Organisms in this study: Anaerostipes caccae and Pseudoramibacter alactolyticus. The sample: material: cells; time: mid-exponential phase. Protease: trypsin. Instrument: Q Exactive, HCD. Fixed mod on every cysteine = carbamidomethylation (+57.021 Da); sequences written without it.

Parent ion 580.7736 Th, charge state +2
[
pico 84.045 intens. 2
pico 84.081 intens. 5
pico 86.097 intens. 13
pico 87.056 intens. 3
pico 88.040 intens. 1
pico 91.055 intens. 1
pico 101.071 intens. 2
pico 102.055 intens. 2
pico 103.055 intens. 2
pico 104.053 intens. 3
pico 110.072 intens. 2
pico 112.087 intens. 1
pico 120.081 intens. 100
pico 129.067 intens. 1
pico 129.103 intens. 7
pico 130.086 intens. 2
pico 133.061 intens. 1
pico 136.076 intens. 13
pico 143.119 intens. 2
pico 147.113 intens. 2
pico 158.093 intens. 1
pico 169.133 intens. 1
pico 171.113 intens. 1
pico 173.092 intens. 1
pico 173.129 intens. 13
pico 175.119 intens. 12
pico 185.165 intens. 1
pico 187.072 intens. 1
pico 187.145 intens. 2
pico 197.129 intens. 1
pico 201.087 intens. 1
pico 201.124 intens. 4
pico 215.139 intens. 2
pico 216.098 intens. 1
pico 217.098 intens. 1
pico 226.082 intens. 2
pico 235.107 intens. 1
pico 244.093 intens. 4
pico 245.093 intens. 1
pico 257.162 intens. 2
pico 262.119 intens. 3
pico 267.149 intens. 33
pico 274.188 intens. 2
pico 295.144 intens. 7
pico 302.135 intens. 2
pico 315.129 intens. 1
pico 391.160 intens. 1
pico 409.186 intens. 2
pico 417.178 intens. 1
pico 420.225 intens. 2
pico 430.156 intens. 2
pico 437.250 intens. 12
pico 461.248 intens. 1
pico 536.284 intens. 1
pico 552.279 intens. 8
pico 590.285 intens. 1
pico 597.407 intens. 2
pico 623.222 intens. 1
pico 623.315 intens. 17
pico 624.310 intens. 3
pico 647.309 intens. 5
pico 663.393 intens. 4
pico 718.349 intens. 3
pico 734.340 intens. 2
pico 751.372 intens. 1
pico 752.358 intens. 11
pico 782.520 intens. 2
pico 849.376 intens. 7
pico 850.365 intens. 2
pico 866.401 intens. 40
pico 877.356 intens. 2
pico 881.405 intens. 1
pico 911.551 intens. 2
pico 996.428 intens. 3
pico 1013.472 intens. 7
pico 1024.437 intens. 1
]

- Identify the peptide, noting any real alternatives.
  FFNEADYVR - 99%

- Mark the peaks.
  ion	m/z
Imm-E-H2O	84.045
Imm-N	87.056
Imm-D	88.040
Imm-E	102.055
Imm-R-NH3	112.087
Imm-F	120.081
Imm-Y	136.076
y1-NH3+	158.093
int(EA-CO)	173.092
y1+	175.119
int(AD)	187.072
int(EA)	201.087
int(NE-CO)	216.098
int(NE-H2O)	226.082
int(NE)	244.093
y2-NH3+	257.162
int(FN)	262.119
a2+	267.149
y2+	274.188
b2+	295.144
int(NEA)	315.129
int(FNE)	391.160
b3+	409.186
y3-NH3+	420.225
int(NEAD)	430.156
y3+	437.250
y4+	552.279
y5+	623.315
y6+	752.358
y7-NH3+	849.376
y7+	866.401
y8+	1013.472

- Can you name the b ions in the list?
  b2 and b3.